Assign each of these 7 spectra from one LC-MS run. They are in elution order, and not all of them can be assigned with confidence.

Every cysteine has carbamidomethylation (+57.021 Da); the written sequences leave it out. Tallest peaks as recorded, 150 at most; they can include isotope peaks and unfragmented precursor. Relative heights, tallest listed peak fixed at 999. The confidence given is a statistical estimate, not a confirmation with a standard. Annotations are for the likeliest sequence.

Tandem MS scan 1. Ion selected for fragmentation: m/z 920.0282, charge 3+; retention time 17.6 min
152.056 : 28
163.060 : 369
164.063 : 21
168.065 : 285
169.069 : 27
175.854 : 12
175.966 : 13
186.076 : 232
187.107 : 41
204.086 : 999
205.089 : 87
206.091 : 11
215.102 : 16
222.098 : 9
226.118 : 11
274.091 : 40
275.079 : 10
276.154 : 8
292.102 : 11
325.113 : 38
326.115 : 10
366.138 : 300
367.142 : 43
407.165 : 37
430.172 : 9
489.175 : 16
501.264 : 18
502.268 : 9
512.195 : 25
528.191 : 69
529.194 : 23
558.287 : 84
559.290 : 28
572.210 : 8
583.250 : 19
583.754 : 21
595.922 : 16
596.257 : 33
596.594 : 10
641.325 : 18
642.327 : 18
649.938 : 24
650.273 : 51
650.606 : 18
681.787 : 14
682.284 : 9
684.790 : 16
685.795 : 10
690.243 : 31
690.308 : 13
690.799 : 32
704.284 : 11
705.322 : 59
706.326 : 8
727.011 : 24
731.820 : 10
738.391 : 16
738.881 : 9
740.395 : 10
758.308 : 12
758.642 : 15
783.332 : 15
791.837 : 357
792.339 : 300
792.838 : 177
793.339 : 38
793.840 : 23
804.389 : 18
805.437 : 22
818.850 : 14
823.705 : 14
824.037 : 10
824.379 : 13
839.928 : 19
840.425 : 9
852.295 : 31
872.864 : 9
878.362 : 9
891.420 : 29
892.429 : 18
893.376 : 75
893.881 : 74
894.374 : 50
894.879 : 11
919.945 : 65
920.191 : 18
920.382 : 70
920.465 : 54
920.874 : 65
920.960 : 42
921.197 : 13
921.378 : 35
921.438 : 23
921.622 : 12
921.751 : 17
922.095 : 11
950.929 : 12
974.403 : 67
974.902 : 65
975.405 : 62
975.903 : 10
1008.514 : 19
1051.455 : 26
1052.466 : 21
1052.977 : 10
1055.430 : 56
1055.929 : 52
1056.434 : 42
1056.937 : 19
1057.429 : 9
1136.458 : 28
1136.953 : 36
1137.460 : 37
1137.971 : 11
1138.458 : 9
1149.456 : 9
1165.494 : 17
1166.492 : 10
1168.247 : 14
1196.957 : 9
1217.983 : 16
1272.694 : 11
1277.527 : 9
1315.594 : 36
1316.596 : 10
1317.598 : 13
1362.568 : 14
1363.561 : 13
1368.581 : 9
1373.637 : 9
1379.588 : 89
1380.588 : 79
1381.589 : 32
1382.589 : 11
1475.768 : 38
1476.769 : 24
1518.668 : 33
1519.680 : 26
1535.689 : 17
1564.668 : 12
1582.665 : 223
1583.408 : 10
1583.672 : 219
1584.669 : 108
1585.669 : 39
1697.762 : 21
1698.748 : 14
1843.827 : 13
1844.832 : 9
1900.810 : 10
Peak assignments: 168.065 HexNAc-2H2O, 169.069 HexNAc-2H2O isotope, 186.076 HexNAc-H2O, 187.107 a2+, 204.086 HexNAc, 205.089 HexNAc isotope, 206.091 HexNAc 2nd isotope, 215.102 b2+, 226.118 PQ internal, 275.079 NC internal, 366.138 HexHexNAc, 367.142 HexHexNAc isotope, 430.172 M(ox)GPQ internal, 489.175 b4+, 501.264 y4+, 502.268 y4+ isotope, 528.191 Hex2HexNAc, 529.194 Hex2HexNAc isotope, 558.287 y5+, 559.290 y5+ isotope, 583.250 y10++, 583.754 y10++ isotope, 595.922 Y2+++, 596.257 Y2+++ isotope, 596.594 Y2+++ 2nd isotope, 641.325 y6-CH4SO+, 649.938 Y3+++, 650.273 Y3+++ isotope, 650.606 Y3+++ 2nd isotope, 705.322 y6+, 706.326 y6+ isotope, 740.395 y7-CH4SO+, 758.308 b7-CH4SO+, 791.837 Y1++, 792.339 Y1++ isotope, 792.838 Y1++ 2nd isotope, 793.339 Y1++ 3rd isotope, 804.389 y7+, 891.420 y8+, 892.429 y8+ isotope, 893.376 Y2++, 893.881 Y2++ isotope, 974.403 Y3++, 974.902 Y3++ isotope, 975.405 Y3++ 2nd isotope, 975.903 Y3++ 3rd isotope, 1051.455 y9+, 1052.466 y9+ isotope, 1055.430 Y4++, 1055.929 Y4++ isotope, 1056.434 Y4++ 2nd isotope, 1056.937 Y4++ 3rd isotope, 1136.458 Y5++, 1136.953 Y5++ isotope, 1137.460 Y5++ 2nd isotope, 1137.971 Y5++ 3rd isotope, 1165.494 y10+, 1166.492 y10+ isotope, 1379.588 Y0+, 1380.588 Y0+ isotope, 1381.589 Y0+ 2nd isotope, 1382.589 Y0+ 3rd isotope, 1582.665 Y1+, 1583.672 Y1+ isotope, 1584.669 Y1+ 2nd isotope, 1585.669 Y1+ 3rd isotope
Possible peptides:
1) DVNCSVM(ox)GPQEK, glycosylated (about 1378 Da of glycan, composition uncertain) [0.90]

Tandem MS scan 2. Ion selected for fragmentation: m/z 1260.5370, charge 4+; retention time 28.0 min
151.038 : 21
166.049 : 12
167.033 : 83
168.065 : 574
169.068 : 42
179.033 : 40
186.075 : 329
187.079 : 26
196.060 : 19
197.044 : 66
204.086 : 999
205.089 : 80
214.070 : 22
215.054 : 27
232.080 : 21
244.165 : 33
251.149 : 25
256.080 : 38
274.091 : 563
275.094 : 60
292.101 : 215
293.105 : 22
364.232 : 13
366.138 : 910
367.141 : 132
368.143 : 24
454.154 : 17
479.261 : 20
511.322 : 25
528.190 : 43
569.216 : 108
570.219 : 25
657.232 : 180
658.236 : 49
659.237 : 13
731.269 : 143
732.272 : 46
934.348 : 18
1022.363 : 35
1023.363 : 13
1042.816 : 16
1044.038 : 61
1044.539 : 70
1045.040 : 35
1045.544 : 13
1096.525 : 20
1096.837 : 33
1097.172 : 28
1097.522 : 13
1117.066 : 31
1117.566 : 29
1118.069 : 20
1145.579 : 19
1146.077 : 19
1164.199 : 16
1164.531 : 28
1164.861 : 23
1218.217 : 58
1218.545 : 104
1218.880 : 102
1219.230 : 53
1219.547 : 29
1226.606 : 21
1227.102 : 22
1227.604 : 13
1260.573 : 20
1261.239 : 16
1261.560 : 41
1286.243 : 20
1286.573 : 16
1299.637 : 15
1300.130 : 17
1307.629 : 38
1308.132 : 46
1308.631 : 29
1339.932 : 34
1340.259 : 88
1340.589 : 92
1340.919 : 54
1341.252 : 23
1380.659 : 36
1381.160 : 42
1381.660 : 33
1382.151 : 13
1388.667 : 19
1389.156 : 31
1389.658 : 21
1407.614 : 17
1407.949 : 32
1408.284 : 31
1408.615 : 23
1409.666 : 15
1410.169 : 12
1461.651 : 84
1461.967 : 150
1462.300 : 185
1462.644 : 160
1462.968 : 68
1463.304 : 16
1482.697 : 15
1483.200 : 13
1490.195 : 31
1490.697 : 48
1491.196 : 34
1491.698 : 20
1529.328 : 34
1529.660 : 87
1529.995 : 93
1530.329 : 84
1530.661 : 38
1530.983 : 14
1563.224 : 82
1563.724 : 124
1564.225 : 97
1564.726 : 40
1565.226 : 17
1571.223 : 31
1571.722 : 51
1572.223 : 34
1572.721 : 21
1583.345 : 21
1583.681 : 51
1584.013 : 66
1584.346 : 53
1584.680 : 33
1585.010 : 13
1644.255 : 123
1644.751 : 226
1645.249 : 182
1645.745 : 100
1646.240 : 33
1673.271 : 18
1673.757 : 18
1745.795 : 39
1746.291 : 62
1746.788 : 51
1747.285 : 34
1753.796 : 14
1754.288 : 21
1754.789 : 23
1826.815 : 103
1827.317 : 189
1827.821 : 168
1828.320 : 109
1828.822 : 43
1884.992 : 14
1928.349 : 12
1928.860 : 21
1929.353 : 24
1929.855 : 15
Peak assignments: -
Possible peptides: not identified

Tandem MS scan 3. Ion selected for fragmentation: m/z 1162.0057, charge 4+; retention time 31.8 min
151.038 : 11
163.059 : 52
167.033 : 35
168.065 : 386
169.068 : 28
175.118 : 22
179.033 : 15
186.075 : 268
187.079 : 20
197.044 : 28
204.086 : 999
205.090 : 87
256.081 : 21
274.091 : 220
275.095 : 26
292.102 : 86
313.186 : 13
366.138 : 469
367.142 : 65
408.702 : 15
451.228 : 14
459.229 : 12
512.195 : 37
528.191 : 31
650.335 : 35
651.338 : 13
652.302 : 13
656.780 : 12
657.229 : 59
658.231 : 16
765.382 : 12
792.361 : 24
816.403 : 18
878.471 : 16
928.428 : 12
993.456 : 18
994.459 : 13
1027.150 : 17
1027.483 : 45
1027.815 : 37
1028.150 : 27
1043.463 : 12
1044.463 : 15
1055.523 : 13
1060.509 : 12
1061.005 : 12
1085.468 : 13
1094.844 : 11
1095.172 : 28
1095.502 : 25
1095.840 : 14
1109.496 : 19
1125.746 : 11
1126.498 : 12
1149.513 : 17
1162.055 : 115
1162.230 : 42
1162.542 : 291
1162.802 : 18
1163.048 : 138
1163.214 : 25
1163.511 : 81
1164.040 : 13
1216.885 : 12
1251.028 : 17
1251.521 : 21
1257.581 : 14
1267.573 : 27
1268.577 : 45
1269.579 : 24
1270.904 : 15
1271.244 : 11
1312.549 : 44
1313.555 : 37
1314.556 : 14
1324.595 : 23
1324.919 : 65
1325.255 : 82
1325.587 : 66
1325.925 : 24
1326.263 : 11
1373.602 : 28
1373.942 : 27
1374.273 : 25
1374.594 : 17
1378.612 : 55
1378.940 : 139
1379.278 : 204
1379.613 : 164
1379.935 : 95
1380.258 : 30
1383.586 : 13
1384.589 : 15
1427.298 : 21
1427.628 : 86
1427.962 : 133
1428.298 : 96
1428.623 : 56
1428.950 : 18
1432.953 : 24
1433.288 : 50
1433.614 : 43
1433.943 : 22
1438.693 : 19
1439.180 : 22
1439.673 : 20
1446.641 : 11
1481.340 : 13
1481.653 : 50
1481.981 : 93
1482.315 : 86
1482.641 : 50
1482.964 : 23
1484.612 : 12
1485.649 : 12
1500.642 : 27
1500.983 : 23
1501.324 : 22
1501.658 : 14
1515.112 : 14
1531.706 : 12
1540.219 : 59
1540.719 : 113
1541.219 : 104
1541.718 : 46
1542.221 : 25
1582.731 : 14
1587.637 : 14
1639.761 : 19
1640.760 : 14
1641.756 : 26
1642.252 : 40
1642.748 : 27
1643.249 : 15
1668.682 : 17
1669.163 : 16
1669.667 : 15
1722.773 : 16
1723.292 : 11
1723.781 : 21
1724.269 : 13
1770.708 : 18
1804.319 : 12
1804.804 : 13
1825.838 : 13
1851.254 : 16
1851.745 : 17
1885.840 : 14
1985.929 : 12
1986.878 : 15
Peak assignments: 168.065 HexNAc-2H2O, 169.068 HexNAc-2H2O isotope, 186.075 HexNAc-H2O, 187.079 HexNAc-H2O isotope, 204.086 HexNAc, 205.090 HexNAc isotope, 366.138 HexHexNAc, 367.142 HexHexNAc isotope, 451.228 b4+, 512.195 HexHexNAcFuc, 528.191 Hex2HexNAc, 650.335 y6+, 651.338 y6+ isotope, 652.302 b7+, 656.780 y12++, 765.382 b8+, 878.471 b9+, 928.428 y8+, 1027.150 Y1+++, 1027.483 Y1+++ isotope, 1027.815 Y1+++ 2nd isotope, 1028.150 Y1+++ 3rd isotope, 1043.463 y9+, 1044.463 y9+ isotope, 1094.844 Y2+++, 1095.172 Y2+++ isotope, 1095.502 Y2+++ 2nd isotope, 1095.840 Y2+++ 3rd isotope, 1312.549 y12+, 1313.555 y12+ isotope, 1314.556 y12+ 2nd isotope, 1383.586 y13+, 1384.589 y13+ isotope, 1438.693 Y0++, 1484.612 y14+, 1540.219 Y1++, 1540.719 Y1++ isotope, 1541.219 Y1++ 2nd isotope, 1541.718 Y1++ 3rd isotope, 1641.756 Y2++, 1642.252 Y2++ isotope, 1642.748 Y2++ 2nd isotope, 1643.249 Y2++ 3rd isotope, 1722.773 Y3++
Possible peptides:
1) AEIHGGSLINLTWTAPGDDYDHGTAHK, glycosylated (about 1769 Da of glycan, composition uncertain) [0.90]

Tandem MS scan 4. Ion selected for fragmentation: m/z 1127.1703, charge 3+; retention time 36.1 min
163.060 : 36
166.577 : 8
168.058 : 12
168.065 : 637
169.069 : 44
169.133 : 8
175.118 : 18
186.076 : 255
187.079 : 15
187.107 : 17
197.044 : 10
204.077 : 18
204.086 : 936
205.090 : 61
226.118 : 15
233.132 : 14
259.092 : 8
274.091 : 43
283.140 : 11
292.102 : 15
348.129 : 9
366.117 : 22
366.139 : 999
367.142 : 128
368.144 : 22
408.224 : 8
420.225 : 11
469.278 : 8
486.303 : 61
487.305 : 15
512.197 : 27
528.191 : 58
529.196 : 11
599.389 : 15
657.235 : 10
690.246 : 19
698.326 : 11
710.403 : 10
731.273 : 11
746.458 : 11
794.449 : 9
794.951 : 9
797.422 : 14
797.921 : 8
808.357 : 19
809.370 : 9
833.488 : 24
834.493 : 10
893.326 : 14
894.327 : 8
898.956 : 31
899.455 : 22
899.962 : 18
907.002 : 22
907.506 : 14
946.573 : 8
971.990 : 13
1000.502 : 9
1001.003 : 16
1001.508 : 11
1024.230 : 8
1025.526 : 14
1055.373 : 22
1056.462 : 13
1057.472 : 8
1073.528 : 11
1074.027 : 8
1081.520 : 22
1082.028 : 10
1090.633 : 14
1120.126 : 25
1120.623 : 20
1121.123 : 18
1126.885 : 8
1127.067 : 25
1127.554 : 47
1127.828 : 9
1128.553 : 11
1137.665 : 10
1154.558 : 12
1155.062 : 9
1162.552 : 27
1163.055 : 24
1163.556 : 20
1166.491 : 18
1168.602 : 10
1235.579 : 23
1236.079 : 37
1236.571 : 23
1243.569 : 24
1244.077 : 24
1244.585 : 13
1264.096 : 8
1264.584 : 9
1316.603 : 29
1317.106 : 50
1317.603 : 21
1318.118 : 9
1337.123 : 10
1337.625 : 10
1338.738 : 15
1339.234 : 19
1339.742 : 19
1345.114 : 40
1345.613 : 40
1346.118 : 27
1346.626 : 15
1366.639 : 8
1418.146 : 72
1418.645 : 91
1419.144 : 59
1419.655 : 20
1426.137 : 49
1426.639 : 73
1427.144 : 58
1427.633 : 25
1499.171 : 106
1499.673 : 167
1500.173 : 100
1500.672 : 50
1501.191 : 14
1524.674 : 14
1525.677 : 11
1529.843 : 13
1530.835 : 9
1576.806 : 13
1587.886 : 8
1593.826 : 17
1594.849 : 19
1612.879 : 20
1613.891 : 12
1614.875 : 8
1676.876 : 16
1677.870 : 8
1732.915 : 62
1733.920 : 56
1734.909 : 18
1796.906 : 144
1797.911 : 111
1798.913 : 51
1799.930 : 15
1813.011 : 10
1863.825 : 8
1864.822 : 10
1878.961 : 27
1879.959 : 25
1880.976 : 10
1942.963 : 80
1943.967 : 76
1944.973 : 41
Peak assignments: 168.065 HexNAc-2H2O, 169.069 HexNAc-2H2O isotope, 175.118 y1+, 186.076 HexNAc-H2O, 187.079 HexNAc-H2O isotope, 204.086 HexNAc, 205.090 HexNAc isotope, 233.132 a2+, 366.139 HexHexNAc, 367.142 HexHexNAc isotope, 368.144 HexHexNAc 2nd isotope, 486.303 y4+, 487.305 y4+ isotope, 528.191 Hex2HexNAc, 529.196 Hex2HexNAc isotope, 599.389 y5+, 746.458 y6+, 797.422 Y0++, 797.921 Y0++ isotope, 833.488 y7+, 834.493 y7+ isotope, 898.956 Y1++, 899.455 Y1++ isotope, 899.962 Y1++ 2nd isotope, 1081.520 Y3++, 1082.028 Y3++ isotope, 1090.633 y10+, 1162.552 Y4++, 1163.055 Y4++ isotope, 1163.556 Y4++ 2nd isotope, 1243.569 Y5++, 1244.077 Y5++ isotope, 1244.585 Y5++ 2nd isotope, 1593.826 Y0+, 1796.906 Y1+, 1797.911 Y1+ isotope, 1798.913 Y1+ 2nd isotope, 1799.930 Y1+ 3rd isotope
Possible peptides:
1) M(ox)IENGSLSFLPTLR carrying about 1785 Da of N-glycan of unsettled composition, taking the precursor as the M+1 isotope peak [0.90]

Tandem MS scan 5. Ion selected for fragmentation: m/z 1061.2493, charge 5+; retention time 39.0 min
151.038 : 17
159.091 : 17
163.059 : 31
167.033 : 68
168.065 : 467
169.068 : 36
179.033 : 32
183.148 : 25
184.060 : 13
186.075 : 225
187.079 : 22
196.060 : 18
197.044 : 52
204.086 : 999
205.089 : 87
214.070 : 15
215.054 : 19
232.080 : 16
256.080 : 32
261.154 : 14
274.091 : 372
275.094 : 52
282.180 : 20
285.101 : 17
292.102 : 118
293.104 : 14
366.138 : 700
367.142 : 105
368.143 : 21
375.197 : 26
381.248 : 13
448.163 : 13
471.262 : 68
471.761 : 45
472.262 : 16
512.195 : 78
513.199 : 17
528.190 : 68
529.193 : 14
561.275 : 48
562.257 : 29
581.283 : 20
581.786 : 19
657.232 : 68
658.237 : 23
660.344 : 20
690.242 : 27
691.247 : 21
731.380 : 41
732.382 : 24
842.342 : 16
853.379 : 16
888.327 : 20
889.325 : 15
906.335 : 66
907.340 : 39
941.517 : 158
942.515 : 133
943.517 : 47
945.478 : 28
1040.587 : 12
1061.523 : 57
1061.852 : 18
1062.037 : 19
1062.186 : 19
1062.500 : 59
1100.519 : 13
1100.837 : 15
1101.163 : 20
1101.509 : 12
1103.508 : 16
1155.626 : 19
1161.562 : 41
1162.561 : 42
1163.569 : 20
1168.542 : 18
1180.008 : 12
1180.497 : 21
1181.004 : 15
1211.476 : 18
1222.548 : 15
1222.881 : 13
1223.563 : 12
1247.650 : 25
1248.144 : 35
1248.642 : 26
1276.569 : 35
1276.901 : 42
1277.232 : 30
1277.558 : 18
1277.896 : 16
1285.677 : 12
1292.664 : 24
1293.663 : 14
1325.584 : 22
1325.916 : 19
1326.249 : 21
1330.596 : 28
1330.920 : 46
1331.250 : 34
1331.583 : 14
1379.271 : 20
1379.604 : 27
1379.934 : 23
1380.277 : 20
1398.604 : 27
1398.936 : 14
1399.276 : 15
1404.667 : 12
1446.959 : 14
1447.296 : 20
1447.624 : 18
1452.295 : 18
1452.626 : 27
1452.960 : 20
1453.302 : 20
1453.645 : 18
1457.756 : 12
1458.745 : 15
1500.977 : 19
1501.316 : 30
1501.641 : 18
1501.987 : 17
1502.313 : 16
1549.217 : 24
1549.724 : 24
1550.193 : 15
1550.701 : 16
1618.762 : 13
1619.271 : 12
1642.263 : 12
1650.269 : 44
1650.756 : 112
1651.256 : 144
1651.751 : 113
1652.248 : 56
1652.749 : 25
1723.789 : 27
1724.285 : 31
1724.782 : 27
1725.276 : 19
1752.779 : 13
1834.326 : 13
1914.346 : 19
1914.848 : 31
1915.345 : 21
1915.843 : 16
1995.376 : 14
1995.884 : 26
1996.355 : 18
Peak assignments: 159.091 imm(W), 168.065 HexNAc-2H2O, 169.068 HexNAc-2H2O isotope, 186.075 HexNAc-H2O, 187.079 HexNAc-H2O isotope, 204.086 HexNAc, 205.089 HexNAc isotope, 261.154 y3+, 274.091 NeuAc-H2O, 275.094 NeuAc-H2O isotope, 282.180 PIA internal, 285.101 b2+, 292.102 NeuAc, 293.104 NeuAc isotope, 366.138 HexHexNAc, 367.142 HexHexNAc isotope, 368.143 HexHexNAc 2nd isotope, 375.197 y4+, 381.248 VPIA internal, 448.163 b3+, 471.262 y9++, 471.761 y9++ isotope, 472.262 y9++ 2nd isotope, 512.195 HexHexNAcFuc, 513.199 HexHexNAcFuc isotope, 528.190 Hex2HexNAc, 529.193 Hex2HexNAc isotope, 561.275 y5+, 657.232 HexHexNAcNeuAc, 658.237 HexHexNAcNeuAc isotope, 660.344 y6+, 731.380 y7+, 732.382 y7+ isotope, 842.342 b7-CH4SO+, 888.327 b7-H2O+, 889.325 b7-H2O+ isotope, 906.335 b7+, 907.340 b7+ isotope, 941.517 y9+, 942.515 y9+ isotope, 943.517 y9+ 2nd isotope, 1040.587 y10+, 1285.677 y12+, 1457.756 y14+, 1650.269 Y1++
Possible peptides:
1) M(ox)HYDQSQPPYYNVTAMNVPIAVWNGGK carrying about 2206 Da of N-glycan of unsettled composition [0.90]

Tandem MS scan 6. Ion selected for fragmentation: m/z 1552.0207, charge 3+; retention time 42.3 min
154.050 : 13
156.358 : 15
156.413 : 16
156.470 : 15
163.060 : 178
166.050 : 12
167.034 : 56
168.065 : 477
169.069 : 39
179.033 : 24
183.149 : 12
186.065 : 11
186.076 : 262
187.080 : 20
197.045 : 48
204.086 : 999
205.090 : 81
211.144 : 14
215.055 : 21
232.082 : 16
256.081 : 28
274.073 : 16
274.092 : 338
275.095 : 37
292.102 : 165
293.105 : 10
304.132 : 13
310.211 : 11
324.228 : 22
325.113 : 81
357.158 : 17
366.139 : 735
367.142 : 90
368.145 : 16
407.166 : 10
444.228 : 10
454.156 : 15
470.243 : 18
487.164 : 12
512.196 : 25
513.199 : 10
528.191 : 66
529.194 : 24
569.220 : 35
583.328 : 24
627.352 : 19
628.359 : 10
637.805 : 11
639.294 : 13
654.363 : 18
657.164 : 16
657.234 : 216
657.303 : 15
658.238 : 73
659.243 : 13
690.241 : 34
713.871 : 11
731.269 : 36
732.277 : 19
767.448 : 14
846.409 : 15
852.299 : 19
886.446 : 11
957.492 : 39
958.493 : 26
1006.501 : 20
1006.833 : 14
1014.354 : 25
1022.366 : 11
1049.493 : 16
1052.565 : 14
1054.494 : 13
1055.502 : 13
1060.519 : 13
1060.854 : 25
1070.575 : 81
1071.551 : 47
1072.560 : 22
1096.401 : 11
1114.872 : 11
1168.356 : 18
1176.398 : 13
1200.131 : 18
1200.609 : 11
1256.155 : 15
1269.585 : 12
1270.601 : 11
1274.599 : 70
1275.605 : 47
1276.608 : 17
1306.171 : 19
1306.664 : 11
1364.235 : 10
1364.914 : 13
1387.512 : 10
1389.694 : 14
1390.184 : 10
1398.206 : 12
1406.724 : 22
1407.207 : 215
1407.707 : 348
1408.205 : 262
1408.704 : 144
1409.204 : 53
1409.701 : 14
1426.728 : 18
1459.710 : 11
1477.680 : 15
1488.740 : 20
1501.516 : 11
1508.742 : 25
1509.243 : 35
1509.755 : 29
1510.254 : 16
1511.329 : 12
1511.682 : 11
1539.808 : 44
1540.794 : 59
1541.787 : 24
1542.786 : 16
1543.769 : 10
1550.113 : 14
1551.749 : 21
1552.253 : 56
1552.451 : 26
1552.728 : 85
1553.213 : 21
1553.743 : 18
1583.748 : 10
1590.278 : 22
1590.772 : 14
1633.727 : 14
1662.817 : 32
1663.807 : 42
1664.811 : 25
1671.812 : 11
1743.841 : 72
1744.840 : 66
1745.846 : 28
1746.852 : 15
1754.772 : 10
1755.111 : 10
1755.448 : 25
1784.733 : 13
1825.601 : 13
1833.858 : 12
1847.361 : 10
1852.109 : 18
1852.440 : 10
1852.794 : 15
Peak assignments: 168.065 HexNAc-2H2O, 169.069 HexNAc-2H2O isotope, 183.149 PL-CO internal, 186.076 HexNAc-H2O, 187.080 HexNAc-H2O isotope, 204.086 HexNAc, 205.090 HexNAc isotope, 211.144 PL internal, 274.092 NeuAc-H2O, 275.095 NeuAc-H2O isotope, 292.102 NeuAc, 293.105 NeuAc isotope, 304.132 b3+, 324.228 PLL internal, 357.158 PMQ internal, 366.139 HexHexNAc, 367.142 HexHexNAc isotope, 368.145 HexHexNAc 2nd isotope, 444.228 LMQA internal, 470.243 PMGAL internal, 512.196 HexHexNAcFuc, 513.199 HexHexNAcFuc isotope, 528.191 Hex2HexNAc, 529.194 Hex2HexNAc isotope, 583.328 PLLMQ internal, 627.352 b6+, 628.359 b6+ isotope, 639.294 PQGPMQ internal, 654.363 PLLMQA internal, 657.234 HexHexNAcNeuAc, 658.238 HexHexNAcNeuAc isotope, 659.243 HexHexNAcNeuAc 2nd isotope, 846.409 y8+, 886.446 b8+, 957.492 b9+, 958.493 b9+ isotope, 1052.565 b10-H2O+, 1054.494 y10-NH3+, 1055.502 y10-NH3+ isotope, 1070.575 b10+, 1407.207 Y1++, 1407.707 Y1++ isotope, 1408.205 Y1++ 2nd isotope, 1408.704 Y1++ 3rd isotope, 1426.728 b14+, 1508.742 Y2++, 1509.243 Y2++ isotope, 1509.755 Y2++ 2nd isotope, 1510.254 Y2++ 3rd isotope, 1539.808 b15+
Possible peptides:
1) MATPLLMQALPMGALPQGPMQNATK, glycosylated (about 2044 Da of glycan, composition uncertain) [0.90]

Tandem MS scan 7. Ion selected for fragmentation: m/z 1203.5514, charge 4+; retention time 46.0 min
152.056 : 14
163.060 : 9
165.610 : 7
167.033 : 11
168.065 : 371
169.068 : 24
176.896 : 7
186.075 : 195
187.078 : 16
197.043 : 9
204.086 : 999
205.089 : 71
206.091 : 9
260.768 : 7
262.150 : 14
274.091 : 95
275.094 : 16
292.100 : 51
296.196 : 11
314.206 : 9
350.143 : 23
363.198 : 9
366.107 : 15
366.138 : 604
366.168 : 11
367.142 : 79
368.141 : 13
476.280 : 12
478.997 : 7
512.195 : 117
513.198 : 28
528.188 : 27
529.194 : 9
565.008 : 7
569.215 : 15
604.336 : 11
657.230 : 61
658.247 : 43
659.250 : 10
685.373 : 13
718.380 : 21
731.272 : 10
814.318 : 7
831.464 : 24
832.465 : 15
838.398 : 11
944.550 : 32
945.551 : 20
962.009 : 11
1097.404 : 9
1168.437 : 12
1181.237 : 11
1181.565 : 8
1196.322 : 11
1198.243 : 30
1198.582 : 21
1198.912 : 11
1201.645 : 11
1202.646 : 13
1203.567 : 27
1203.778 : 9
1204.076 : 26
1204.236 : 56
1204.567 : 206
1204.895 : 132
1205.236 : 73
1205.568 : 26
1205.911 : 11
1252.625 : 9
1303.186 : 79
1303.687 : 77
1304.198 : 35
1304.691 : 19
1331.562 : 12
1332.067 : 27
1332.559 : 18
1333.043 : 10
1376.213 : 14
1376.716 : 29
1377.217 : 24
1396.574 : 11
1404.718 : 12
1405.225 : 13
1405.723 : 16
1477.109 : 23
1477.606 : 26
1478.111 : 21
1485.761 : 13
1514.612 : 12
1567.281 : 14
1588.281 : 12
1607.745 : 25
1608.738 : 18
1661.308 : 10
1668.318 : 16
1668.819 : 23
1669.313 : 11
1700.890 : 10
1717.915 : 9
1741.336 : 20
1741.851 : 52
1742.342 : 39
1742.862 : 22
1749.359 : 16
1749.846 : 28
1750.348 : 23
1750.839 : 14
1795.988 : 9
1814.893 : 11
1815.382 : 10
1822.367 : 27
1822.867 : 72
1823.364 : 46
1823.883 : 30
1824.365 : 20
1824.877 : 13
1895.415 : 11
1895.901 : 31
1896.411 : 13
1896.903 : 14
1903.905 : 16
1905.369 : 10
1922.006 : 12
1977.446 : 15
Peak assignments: 168.065 HexNAc-2H2O, 169.068 HexNAc-2H2O isotope, 186.075 HexNAc-H2O, 187.078 HexNAc-H2O isotope, 204.086 HexNAc, 205.089 HexNAc isotope, 206.091 HexNAc 2nd isotope, 262.150 y2+, 274.091 NeuAc-H2O, 275.094 NeuAc-H2O isotope, 292.100 NeuAc, 296.196 b3-H2O+, 314.206 SLL internal, 366.138 HexHexNAc, 367.142 HexHexNAc isotope, 476.280 y4+, 512.195 HexHexNAcFuc, 513.198 HexHexNAcFuc isotope, 528.188 Hex2HexNAc, 529.194 Hex2HexNAc isotope, 604.336 y5+, 657.230 HexHexNAcNeuAc, 685.373 b6+, 718.380 y6+, 831.464 y7+, 832.465 y7+ isotope, 944.550 y8+, 945.551 y8+ isotope, 1201.645 Y0++, 1303.186 Y1++, 1303.687 Y1++ isotope, 1304.198 Y1++ 2nd isotope, 1304.691 Y1++ 3rd isotope, 1376.213 Y1+Fuc++, 1376.716 Y1+Fuc++ isotope, 1377.217 Y1+Fuc++ 2nd isotope, 1404.718 Y2++, 1405.225 Y2++ isotope, 1405.723 Y2++ 2nd isotope, 1485.761 Y3++, 1700.890 y16-NH3+
Possible peptides:
1) LSLLEEPGNGTFTVILNQLTSR plus an N-glycan near 2409 Da; its composition is open [0.90]

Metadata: The digesting enzyme was trypsin. Fragmented using HCD.